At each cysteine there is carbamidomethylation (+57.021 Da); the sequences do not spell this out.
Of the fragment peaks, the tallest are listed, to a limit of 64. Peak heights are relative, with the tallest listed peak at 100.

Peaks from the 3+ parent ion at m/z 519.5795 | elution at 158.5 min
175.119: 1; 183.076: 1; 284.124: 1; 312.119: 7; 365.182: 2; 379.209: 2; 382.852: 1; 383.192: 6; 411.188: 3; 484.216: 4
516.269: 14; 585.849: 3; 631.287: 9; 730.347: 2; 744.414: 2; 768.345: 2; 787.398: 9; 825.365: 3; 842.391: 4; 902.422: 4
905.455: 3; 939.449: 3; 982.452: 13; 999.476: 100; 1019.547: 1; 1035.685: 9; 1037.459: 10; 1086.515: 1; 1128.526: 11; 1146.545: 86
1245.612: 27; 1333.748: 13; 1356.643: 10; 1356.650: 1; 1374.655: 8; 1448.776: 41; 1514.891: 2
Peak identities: y1 175.119 | b2 183.076 | a3 284.124 | b3 312.119 | y3 379.209 | a4 383.192 | b4 411.188 | internal-PDRD 484.216 | y4 516.269 | internal-PDRDHF 768.345 | y6 787.398 | y7 902.422 | y8-17 982.452 | y8 999.476 | y9-18 1128.526 | y9 1146.545 | y10 1245.612 | y11-18 1356.643 | y11 1374.655
Candidate sequences:
1) (-17.03)-QAEVFPDRDHFGR, probability 99%
Modified residues: cyclisation to pyroglutamate on the N-terminus; Formula: C69H97N21O21; Share of listed intensity explained: 74%; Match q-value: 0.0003; Organism: Physcomitrium patens; Order taken from the database: Q1-A2, R8-D9, F11-G12

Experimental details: organism=Physcomitrium patens. Proteins were subjected to digestion with trypsin. Mass spectrometer used: LTQ Orbitrap Velos.